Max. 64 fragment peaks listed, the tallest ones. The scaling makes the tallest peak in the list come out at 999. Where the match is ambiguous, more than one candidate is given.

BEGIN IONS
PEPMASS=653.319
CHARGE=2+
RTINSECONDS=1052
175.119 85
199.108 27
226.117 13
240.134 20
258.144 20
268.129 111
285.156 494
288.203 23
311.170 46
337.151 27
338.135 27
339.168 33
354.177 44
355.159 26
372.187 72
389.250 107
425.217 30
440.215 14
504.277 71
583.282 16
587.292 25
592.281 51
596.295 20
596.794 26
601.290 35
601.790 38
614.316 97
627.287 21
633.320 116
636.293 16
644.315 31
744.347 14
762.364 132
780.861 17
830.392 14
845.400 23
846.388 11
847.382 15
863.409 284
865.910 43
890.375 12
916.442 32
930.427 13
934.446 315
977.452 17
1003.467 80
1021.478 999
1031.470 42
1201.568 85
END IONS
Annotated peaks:
175.119,y1
268.129,b2-NH3
285.156,b2
288.203,y2
354.177,b3-H2O
355.159,b3-NH3
372.187,b3
389.250,y3
425.217,b4-H2O
504.277,y4
633.320,y5
644.315,p-H2O++
744.347,y6-H2O
762.364,y6
845.400,y7-H2O
846.388,y7-NH3
863.409,y7
916.442,y8-H2O
934.446,y8
1003.467,y9-H2O
1021.478,y9
Shortlist:
1. (+42.01)-NKSATEEDTIR	tentative
2. NK(+42.01)SATEEDTIR	speculative
The fragments leave the site open.
From protein: LYR motif-containing protein 2 (LYRM2, Q9NU23)
Residues: 56-66
Neutral mass: 1304.623 Da

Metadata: Organism: Homo sapiens. Experimental condition: run type: fraction series; strain: Jurkat; material: cell lysate; extract: ubiquitinated peptides (COFRADIC enrichment); method: Q Exactive. Proteins were digested with trypsin. The fragmentation method was HCD.